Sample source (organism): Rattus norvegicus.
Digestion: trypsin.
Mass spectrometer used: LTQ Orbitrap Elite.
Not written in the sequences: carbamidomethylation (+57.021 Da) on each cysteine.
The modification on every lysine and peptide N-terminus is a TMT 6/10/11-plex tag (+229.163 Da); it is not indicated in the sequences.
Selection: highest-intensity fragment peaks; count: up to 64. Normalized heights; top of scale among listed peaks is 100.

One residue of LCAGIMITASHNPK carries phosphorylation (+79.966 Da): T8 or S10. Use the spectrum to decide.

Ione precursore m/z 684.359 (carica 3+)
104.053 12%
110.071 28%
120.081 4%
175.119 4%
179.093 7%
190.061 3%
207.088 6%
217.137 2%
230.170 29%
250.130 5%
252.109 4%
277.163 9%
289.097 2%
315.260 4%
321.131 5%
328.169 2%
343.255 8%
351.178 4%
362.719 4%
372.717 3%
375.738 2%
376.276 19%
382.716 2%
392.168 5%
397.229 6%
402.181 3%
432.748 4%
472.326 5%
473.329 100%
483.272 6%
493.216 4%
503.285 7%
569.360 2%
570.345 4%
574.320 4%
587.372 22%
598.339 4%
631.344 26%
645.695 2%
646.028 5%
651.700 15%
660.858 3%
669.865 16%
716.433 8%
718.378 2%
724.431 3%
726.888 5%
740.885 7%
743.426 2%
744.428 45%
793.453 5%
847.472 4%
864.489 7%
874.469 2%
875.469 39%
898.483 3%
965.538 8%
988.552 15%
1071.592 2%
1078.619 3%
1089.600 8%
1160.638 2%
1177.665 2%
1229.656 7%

S10 is the site: LCAGIMITAS[+79.9663]HNPK. When tested against b8 at 1089.600 and b9 at 1160.638, the placement at S10 holds and the placement at T8 does not.

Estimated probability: 99%
Fragment assignments:
mz,ion
104.053,M immonium
110.071,H immonium
230.170,whole tag
252.109,internal-HN
289.097,internal-CAG
315.260,a1
343.255,b1
362.719,y4^2+
376.276,y1
397.229,y5-H3PO4^2+
402.181,internal-CAGI
432.748,y6-H3PO4^2+
473.329,y2
483.272,y7-H3PO4^2+
503.285,b2
569.360,y3-H2O
570.345,y3-NH3
574.320,b3
587.372,y3
631.344,b4
651.700,p-H3PO4^3+
716.433,a5
724.431,y4
740.885,b12-H3PO4^2+
744.428,b5
793.453,y5-H3PO4
847.472,a6
864.489,y6-H3PO4
875.469,b6
965.538,y7-H3PO4
988.552,b7
1071.592,b8-H2O
1078.619,y8-H3PO4
1089.600,b8
1160.638,b9
1229.656,b10-H3PO4